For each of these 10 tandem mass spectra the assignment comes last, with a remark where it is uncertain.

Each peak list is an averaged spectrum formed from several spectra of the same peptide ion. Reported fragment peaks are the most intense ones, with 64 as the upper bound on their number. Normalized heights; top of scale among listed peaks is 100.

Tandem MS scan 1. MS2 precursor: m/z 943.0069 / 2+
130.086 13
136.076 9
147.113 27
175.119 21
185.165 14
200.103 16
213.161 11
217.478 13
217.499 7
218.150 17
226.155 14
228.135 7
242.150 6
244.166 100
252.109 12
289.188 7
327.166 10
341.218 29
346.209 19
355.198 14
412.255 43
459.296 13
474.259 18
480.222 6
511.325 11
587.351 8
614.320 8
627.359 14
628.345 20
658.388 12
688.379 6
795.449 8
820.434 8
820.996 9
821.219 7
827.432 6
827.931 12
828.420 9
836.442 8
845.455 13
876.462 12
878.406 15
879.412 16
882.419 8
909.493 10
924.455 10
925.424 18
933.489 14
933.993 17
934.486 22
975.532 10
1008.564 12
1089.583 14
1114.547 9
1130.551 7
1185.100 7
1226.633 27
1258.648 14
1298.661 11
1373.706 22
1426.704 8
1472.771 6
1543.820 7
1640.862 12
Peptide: LVQAVFHN[Deamidated]VSTTITEPK (0.99)
Peak annotations:
130.086 13 y1-NH3
136.076 9 ?
147.113 27 y1
175.119 21 ?
185.165 14 a2
200.103 16 QA internal
213.161 11 b2
217.478 13 ?
217.499 7 ?
218.150 17 ?
226.155 14 y2-H2O
228.135 7 VQ internal
242.150 6 ?
244.166 100 y2
252.109 12 ?
289.188 7 ?
327.166 10 ?
341.218 29 b3
346.209 19 ?
355.198 14 y3-H2O
412.255 43 b4
459.296 13 ?
474.259 18 y4
480.222 6 ?
511.325 11 b5
587.351 8 y5
614.320 8 y11++
627.359 14 ?
628.345 20 ?
658.388 12 b6
688.379 6 y6
795.449 8 b7
820.434 8 ?
820.996 9 ?
821.219 7 ?
827.432 6 ?
827.931 12 y15-H2O++
828.420 9 y15-NH3++
836.442 8 ?
845.455 13 ?
876.462 12 y8
878.406 15 ?
879.412 16 ?
882.419 8 ?
909.493 10 ?
924.455 10 ?
925.424 18 ?
933.489 14 ?
933.993 17 p-H2O++
934.486 22 p-NH3++
975.532 10 y9
1008.564 12 ?
1089.583 14 ?
1114.547 9 ?
1130.551 7 ?
1185.100 7 ?
1226.633 27 ?
1258.648 14 ?
1298.661 11 b12
1373.706 22 ?
1426.704 8 ?
1472.771 6 ?
1543.820 7 ?
1640.862 12 ?

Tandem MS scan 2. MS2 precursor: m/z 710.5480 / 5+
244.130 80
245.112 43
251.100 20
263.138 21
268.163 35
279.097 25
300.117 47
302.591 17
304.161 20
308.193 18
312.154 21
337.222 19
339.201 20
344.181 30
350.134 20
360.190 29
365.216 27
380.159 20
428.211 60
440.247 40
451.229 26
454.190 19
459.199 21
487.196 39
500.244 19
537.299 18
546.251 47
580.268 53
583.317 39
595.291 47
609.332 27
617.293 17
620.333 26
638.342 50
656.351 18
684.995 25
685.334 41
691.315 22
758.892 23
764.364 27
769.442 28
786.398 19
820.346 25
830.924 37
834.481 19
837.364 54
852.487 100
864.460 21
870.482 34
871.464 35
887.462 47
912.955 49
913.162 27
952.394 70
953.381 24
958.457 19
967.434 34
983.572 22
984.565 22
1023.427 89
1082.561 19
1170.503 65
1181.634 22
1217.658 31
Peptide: LLKGEDITLFSPSDVPGLYDAFFADQEEFER (0.90)
Peak annotations:
244.130 80 ?
245.112 43 ?
251.100 20 ?
263.138 21 ?
268.163 35 PGL internal
279.097 25 ?
300.117 47 PSD internal
302.591 17 ?
304.161 20 y2
308.193 18 ?
312.154 21 DVP internal
337.222 19 ?
339.201 20 ?
344.181 30 ?
350.134 20 YDA internal
360.190 29 ?
365.216 27 ?
380.159 20 ?
428.211 60 ?
440.247 40 ?
451.229 26 y3
454.190 19 ?
459.199 21 EDIT internal
487.196 39 ?
500.244 19 ?
537.299 18 ?
546.251 47 PGLYD internal
580.268 53 y4
583.317 39 ?
595.291 47 ?
609.332 27 b11++
617.293 17 PGLYDA internal
620.333 26 ?
638.342 50 b6-H2O
656.351 18 b6
684.995 25 ?
685.334 41 ?
691.315 22 y5-H2O
758.892 23 b14++
764.364 27 ?
769.442 28 b7
786.398 19 ?
820.346 25 y6-NH3
830.924 37 ?
834.481 19 ?
837.364 54 y6
852.487 100 b8-H2O
864.460 21 ?
870.482 34 b8
871.464 35 ?
887.462 47 ?
912.955 49 ?
913.162 27 ?
952.394 70 y7
953.381 24 y7 isotope
958.457 19 ?
967.434 34 y16++
983.572 22 b9
984.565 22 b9 isotope
1023.427 89 y8
1082.561 19 ?
1170.503 65 y9
1181.634 22 ?
1217.658 31 b11

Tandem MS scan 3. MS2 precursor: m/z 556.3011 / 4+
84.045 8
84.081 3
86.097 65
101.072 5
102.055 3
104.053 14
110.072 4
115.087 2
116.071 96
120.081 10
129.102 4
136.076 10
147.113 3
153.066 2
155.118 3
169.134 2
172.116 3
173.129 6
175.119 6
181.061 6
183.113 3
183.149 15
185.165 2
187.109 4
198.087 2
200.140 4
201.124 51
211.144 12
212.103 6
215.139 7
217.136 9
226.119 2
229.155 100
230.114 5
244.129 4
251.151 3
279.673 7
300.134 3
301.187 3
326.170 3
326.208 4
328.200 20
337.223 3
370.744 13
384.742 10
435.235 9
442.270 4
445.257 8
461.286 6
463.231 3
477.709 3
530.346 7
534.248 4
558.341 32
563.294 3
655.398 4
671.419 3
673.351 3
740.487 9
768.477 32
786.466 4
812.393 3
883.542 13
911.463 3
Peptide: MLSGLYGVLRPLDLMQPYR (0.60)
Peak annotations:
84.045 8 Q-NH3 immonium
84.081 3 ?
86.097 65 L/I immonium
101.072 5 Q immonium
102.055 3 ?
104.053 14 M immonium
110.072 4 ?
115.087 2 ?
116.071 96 ?
120.081 10 ?
129.102 4 ?
136.076 10 Y immonium
147.113 3 ?
153.066 2 ?
155.118 3 ?
169.134 2 ?
172.116 3 ?
173.129 6 ?
175.119 6 y1
181.061 6 ?
183.113 3 ?
183.149 15 ?
185.165 2 ?
187.109 4 ?
198.087 2 ?
200.140 4 ?
201.124 51 ?
211.144 12 ?
212.103 6 ?
215.139 7 ?
217.136 9 a2
226.119 2 ?
229.155 100 ?
230.114 5 ?
244.129 4 ?
251.151 3 ?
279.673 7 ?
300.134 3 ?
301.187 3 ?
326.170 3 ?
326.208 4 ?
328.200 20 ?
337.223 3 ?
370.744 13 ?
384.742 10 ?
435.235 9 y3
442.270 4 ?
445.257 8 ?
461.286 6 ?
463.231 3 ?
477.709 3 ?
530.346 7 ?
534.248 4 ?
558.341 32 ?
563.294 3 y4
655.398 4 ?
671.419 3 ?
673.351 3 ?
740.487 9 ?
768.477 32 ?
786.466 4 ?
812.393 3 ?
883.542 13 ?
911.463 3 ?

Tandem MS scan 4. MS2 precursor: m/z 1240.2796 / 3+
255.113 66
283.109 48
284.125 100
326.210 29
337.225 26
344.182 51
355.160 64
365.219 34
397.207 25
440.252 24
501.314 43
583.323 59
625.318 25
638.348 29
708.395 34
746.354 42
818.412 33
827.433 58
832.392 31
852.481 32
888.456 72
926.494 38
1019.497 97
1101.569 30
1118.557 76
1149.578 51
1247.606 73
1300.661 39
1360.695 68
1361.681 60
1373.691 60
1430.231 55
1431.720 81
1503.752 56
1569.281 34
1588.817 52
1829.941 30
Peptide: LNPGEAMFLFAETPHAYLQ[Deamidated]GVALEVMANSDNVLR (0.85)
Peak annotations:
255.113 66 ?
283.109 48 ?
284.125 100 PGE internal
326.210 29 ?
337.225 26 ?
344.182 51 ?
355.160 64 PGEA internal
365.219 34 ?
397.207 25 ?
440.252 24 ?
501.314 43 y4
583.323 59 ?
625.318 25 ?
638.348 29 ?
708.395 34 ?
746.354 42 ?
818.412 33 ?
827.433 58 ?
832.392 31 ?
852.481 32 ?
888.456 72 y8
926.494 38 ?
1019.497 97 y9
1101.569 30 ?
1118.557 76 y10
1149.578 51 y21++
1247.606 73 y11
1300.661 39 ?
1360.695 68 y12
1361.681 60 y12 isotope
1373.691 60 y25++
1430.231 55 y26++
1431.720 81 y13
1503.752 56 y27++
1569.281 34 y28++
1588.817 52 ?
1829.941 30 y17

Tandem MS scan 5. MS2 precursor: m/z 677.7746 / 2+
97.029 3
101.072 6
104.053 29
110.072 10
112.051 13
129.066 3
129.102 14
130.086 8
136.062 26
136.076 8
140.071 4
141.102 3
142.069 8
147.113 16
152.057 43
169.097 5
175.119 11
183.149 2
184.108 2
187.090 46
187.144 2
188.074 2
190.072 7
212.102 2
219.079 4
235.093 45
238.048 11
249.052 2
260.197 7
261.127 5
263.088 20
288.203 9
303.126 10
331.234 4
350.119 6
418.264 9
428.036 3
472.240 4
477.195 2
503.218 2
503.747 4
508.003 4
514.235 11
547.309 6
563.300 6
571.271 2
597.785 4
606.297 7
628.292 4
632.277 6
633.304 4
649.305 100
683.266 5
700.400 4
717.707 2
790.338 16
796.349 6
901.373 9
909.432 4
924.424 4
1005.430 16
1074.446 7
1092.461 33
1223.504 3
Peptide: MMSSQY[Phospho]ESALK (0.99)
Peak annotations:
97.029 3 ?
101.072 6 Q immonium
104.053 29 M immonium
110.072 10 ?
112.051 13 ?
129.066 3 ?
129.102 14 y1-H2O
130.086 8 y1-NH3
136.062 26 ?
136.076 8 Y immonium
140.071 4 ?
141.102 3 ?
142.069 8 ?
147.113 16 y1
152.057 43 ?
169.097 5 ?
175.119 11 ?
183.149 2 ?
184.108 2 ?
187.090 46 ?
187.144 2 ?
188.074 2 ?
190.072 7 ?
212.102 2 ?
219.079 4 ?
235.093 45 a2
238.048 11 ?
249.052 2 ?
260.197 7 y2
261.127 5 ?
263.088 20 b2
288.203 9 ?
303.126 10 SSQ internal
331.234 4 y3
350.119 6 b3
418.264 9 y4
428.036 3 ?
472.240 4 ?
477.195 2 ?
503.218 2 y8++
503.747 4 ?
508.003 4 ?
514.235 11 ?
547.309 6 y5
563.300 6 ?
571.271 2 ?
597.785 4 ?
606.297 7 ?
628.292 4 ?
632.277 6 ?
633.304 4 ?
649.305 100 ?
683.266 5 ?
700.400 4 ?
717.707 2 ?
790.338 16 y6
796.349 6 ?
901.373 9 y7-NH3
909.432 4 ?
924.424 4 ?
1005.430 16 y8
1074.446 7 y9-H2O
1092.461 33 y9
1223.504 3 y10

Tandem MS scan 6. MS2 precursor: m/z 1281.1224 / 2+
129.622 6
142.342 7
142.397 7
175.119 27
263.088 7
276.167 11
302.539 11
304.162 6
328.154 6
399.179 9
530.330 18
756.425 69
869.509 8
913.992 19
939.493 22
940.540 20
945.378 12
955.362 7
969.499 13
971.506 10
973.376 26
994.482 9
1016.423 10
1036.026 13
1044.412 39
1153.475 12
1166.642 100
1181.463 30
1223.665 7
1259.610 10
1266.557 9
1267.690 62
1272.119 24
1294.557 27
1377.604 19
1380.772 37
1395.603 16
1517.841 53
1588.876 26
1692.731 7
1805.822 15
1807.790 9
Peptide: MMIDEDTHAHLTPEAIPELLER (0.99)
Peak annotations:
129.622 6 ?
142.342 7 ?
142.397 7 ?
175.119 27 y1
263.088 7 b2
276.167 11 ?
302.539 11 ?
304.162 6 y2
328.154 6 TPE internal
399.179 9 ?
530.330 18 y4
756.425 69 y6
869.509 8 y7
913.992 19 y16++
939.493 22 ?
940.540 20 y8
945.378 12 a8
955.362 7 b8-H2O
969.499 13 ?
971.506 10 y17++
973.376 26 b8
994.482 9 ?
1016.423 10 a9
1036.026 13 y18++
1044.412 39 b9
1153.475 12 a10
1166.642 100 y10
1181.463 30 b10
1223.665 7 ?
1259.610 10 ?
1266.557 9 a11
1267.690 62 y11
1272.119 24 p-H2O++
1294.557 27 b11
1377.604 19 b12-H2O
1380.772 37 y12
1395.603 16 b12
1517.841 53 y13
1588.876 26 y14
1692.731 7 b15
1805.822 15 b16
1807.790 9 ?

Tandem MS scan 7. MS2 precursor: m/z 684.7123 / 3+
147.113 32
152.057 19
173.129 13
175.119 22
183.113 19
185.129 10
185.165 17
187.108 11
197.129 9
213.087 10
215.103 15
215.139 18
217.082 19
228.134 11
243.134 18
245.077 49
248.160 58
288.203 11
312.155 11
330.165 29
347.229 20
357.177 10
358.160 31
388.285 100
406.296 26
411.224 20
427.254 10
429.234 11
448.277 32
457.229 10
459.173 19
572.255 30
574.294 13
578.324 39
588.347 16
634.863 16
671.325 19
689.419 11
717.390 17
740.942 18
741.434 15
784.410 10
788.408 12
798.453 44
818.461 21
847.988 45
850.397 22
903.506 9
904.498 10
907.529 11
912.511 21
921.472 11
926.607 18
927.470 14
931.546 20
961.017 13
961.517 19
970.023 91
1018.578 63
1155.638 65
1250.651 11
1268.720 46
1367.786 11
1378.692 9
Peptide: LN[Deamidated]EVDLVLHSLEQITVTK (0.99)
Peak annotations:
147.113 32 y1
152.057 19 ?
173.129 13 ?
175.119 22 ?
183.113 19 ?
185.129 10 ?
185.165 17 ?
187.108 11 VD-CO internal
197.129 9 IT-H2O internal
213.087 10 ?
215.103 15 VD internal
215.139 18 IT internal
217.082 19 N[Deamidated]E-CO internal
228.134 11 ?
243.134 18 LE internal
245.077 49 N[Deamidated]E internal
248.160 58 y2
288.203 11 ?
312.155 11 ?
330.165 29 a3
347.229 20 y3
357.177 10 ?
358.160 31 b3
388.285 100 ?
406.296 26 ?
411.224 20 ?
427.254 10 VDLV internal
429.234 11 a4
448.277 32 y4
457.229 10 b4
459.173 19 N[Deamidated]EVD internal
572.255 30 b5
574.294 13 ?
578.324 39 y10++
588.347 16 ?
634.863 16 y11++
671.325 19 ?
689.419 11 y6
717.390 17 ?
740.942 18 y13++
741.434 15 y13++ isotope
784.410 10 b7
788.408 12 ?
798.453 44 y14++
818.461 21 y7
847.988 45 y15++
850.397 22 ?
903.506 9 y16-H2O++
904.498 10 ?
907.529 11 ?
912.511 21 y16++
921.472 11 ?
926.607 18 ?
927.470 14 ?
931.546 20 y8
961.017 13 y17-H2O++
961.517 19 y17-NH3++
970.023 91 y17++
1018.578 63 y9
1155.638 65 y10
1250.651 11 ?
1268.720 46 y11
1367.786 11 y12
1378.692 9 ?

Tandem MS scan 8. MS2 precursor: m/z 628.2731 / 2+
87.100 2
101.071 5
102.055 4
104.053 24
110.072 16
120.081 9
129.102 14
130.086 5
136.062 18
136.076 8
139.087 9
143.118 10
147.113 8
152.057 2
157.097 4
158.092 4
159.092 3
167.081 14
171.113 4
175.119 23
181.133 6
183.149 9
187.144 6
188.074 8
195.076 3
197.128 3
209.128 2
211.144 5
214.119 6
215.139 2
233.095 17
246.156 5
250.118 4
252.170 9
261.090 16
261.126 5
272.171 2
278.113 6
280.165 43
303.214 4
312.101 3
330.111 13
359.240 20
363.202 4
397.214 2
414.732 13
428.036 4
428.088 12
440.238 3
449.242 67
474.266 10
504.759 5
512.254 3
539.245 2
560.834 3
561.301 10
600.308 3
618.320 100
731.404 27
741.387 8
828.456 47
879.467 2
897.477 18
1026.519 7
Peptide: MES[Phospho]PLGSDLAR (0.99)
Peak annotations:
87.100 2 ?
101.071 5 ?
102.055 4 E immonium
104.053 24 M immonium
110.072 16 ?
120.081 9 ?
129.102 14 ?
130.086 5 ?
136.062 18 ?
136.076 8 ?
139.087 9 ?
143.118 10 LG-CO internal
147.113 8 ?
152.057 2 ?
157.097 4 ?
158.092 4 y1-NH3
159.092 3 ?
167.081 14 ?
171.113 4 LG internal
175.119 23 y1
181.133 6 ?
183.149 9 PL-CO internal
187.144 6 ?
188.074 8 ?
195.076 3 ?
197.128 3 ?
209.128 2 ?
211.144 5 PL internal
214.119 6 ?
215.139 2 ?
233.095 17 a2
246.156 5 y2
250.118 4 ?
252.170 9 ?
261.090 16 b2
261.126 5 ?
272.171 2 ?
278.113 6 ?
280.165 43 ?
303.214 4 ?
312.101 3 ?
330.111 13 b3-H3PO4
359.240 20 y3
363.202 4 ?
397.214 2 ?
414.732 13 y8++
428.036 4 ?
428.088 12 b3
440.238 3 ?
449.242 67 y9-H3PO4++
474.266 10 y4
504.759 5 ?
512.254 3 ?
539.245 2 ?
560.834 3 ?
561.301 10 y5
600.308 3 y6-H2O
618.320 100 y6
731.404 27 y7
741.387 8 ?
828.456 47 y8
879.467 2 ?
897.477 18 y9-H3PO4
1026.519 7 y10-H3PO4

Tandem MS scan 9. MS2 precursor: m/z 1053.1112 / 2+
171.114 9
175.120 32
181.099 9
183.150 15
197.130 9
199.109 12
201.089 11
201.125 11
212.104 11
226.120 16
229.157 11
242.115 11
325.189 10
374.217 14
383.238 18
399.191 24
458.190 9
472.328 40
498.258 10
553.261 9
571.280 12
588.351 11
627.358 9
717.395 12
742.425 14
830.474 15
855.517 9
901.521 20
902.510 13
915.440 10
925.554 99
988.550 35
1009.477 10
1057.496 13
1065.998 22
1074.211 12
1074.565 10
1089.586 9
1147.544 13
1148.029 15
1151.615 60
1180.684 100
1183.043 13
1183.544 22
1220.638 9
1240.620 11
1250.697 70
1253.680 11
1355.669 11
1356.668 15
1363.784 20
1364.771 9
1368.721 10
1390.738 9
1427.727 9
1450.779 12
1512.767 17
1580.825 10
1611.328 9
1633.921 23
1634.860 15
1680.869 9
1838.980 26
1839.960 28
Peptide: MLIRVEIPIDAPGIDALLR (0.90)
Peak annotations:
171.114 9 ?
175.120 32 y1
181.099 9 ?
183.150 15 ?
197.130 9 ?
199.109 12 ?
201.089 11 ?
201.125 11 ?
212.104 11 ?
226.120 16 APG internal
229.157 11 ?
242.115 11 ?
325.189 10 ?
374.217 14 ?
383.238 18 ?
399.191 24 ?
458.190 9 ?
472.328 40 y4
498.258 10 ?
553.261 9 ?
571.280 12 ?
588.351 11 ?
627.358 9 ?
717.395 12 ?
742.425 14 b6
830.474 15 ?
855.517 9 b7
901.521 20 ?
902.510 13 ?
915.440 10 ?
925.554 99 y9
988.550 35 ?
1009.477 10 ?
1057.496 13 ?
1065.998 22 ?
1074.211 12 ?
1074.565 10 ?
1089.586 9 ?
1147.544 13 ?
1148.029 15 ?
1151.615 60 ?
1180.684 100 b10
1183.043 13 ?
1183.544 22 ?
1220.638 9 ?
1240.620 11 ?
1250.697 70 ?
1253.680 11 ?
1355.669 11 ?
1356.668 15 ?
1363.784 20 ?
1364.771 9 ?
1368.721 10 ?
1390.738 9 ?
1427.727 9 ?
1450.779 12 ?
1512.767 17 ?
1580.825 10 ?
1611.328 9 ?
1633.921 23 b15
1634.860 15 ?
1680.869 9 ?
1838.980 26 ?
1839.960 28 ?

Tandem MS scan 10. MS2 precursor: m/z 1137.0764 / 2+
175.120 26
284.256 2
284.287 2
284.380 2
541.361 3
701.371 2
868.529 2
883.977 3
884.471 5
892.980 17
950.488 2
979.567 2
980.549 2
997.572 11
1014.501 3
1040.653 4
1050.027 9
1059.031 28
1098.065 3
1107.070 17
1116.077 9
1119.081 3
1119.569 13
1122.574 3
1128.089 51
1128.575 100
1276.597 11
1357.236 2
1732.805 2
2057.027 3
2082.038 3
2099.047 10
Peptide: MKNDVISPEFDENGRPLRR (0.90)
Peak annotations:
175.120 26 y1
284.256 2 ?
284.287 2 ?
284.380 2 ?
541.361 3 y4
701.371 2 b6
868.529 2 y7
883.977 3 y15-H2O++
884.471 5 y15-NH3++
892.980 17 y15++
950.488 2 y16++
979.567 2 y8-H2O
980.549 2 y8-NH3
997.572 11 y8
1014.501 3 b9
1040.653 4 ?
1050.027 9 b18++
1059.031 28 ?
1098.065 3 ?
1107.070 17 ?
1116.077 9 ?
1119.081 3 ?
1119.569 13 ?
1122.574 3 ?
1128.089 51 p-H2O++
1128.575 100 p-NH3++
1276.597 11 b11
1357.236 2 ?
1732.805 2 b15
2057.027 3 ?
2082.038 3 b18-NH3
2099.047 10 b18

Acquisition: Sample from Escherichia coli. Fragmentation = HCD.